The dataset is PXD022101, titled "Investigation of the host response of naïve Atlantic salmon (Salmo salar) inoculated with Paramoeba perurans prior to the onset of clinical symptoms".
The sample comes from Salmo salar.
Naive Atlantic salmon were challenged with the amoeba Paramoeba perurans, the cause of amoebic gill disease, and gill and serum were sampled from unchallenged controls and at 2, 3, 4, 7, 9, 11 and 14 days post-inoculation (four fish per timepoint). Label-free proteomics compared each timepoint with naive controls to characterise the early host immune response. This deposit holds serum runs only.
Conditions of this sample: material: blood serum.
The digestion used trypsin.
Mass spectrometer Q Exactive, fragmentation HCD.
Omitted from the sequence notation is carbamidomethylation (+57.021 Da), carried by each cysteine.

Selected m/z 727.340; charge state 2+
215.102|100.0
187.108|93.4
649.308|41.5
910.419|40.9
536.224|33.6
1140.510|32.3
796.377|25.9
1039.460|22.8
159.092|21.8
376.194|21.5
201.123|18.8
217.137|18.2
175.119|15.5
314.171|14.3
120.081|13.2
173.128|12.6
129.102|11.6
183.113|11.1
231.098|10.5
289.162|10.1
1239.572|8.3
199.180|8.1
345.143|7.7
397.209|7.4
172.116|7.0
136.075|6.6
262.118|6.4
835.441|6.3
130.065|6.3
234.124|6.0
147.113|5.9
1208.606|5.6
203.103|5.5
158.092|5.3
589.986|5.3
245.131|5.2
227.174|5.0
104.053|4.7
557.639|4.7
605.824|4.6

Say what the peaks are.
y_1 +R 175.12
y_3 +GG 289.16
y_4 +S 376.19
y_5 +C 536.22
y_6 +L 649.31
y_7 +F 796.38
y_8 +N 910.42
y_9 +E 1039.46
y_10 +T 1140.51
y_11 +V 1239.57
b_2 +DV 215.10
b_3 +V 314.17
y_1-NH3 158.09
b_4-H2O 397.21
a_2 187.11
internal-VT-CO 173.13
internal-VT-H2O 183.11
internal-VT 201.12
internal-TE-CO 203.10
internal-TE 231.10
internal-NF-CO 234.12
internal-NF 262.12
internal-TEN 345.14
imm. F 120.08

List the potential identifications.
1) DVVTENFLCSGGR 99%